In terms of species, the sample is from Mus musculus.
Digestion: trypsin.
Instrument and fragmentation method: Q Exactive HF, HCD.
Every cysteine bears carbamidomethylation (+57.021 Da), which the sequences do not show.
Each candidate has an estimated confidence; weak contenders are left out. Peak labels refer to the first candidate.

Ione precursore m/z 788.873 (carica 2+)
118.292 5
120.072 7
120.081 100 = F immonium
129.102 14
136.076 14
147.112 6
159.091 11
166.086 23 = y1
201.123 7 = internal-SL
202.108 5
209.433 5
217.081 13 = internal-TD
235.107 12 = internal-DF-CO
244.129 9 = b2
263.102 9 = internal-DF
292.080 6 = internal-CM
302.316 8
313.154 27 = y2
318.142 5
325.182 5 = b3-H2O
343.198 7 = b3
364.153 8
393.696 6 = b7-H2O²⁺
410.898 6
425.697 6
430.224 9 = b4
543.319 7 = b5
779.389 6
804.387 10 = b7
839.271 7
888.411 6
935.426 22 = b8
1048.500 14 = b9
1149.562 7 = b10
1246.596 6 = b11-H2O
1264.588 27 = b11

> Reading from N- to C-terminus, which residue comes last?
Phenylalanine, written F.

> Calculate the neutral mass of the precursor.
With 1.00728 as the proton mass, (m/z − 1.00728) × 2 = 1575.731 Da.

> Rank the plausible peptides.
DKVSLTCMITDFF
Reliability: near certain, 99%
Close rivals: none

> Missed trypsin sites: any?
1 missed, following K2.

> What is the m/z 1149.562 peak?
That's b10 at m/z 1149.562, in other words the first 10 residues (DKVSLTCMIT), charge 1+.

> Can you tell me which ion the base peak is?
Ion F immonium is the peak at m/z 120.081: the immonium ion of phenylalanine.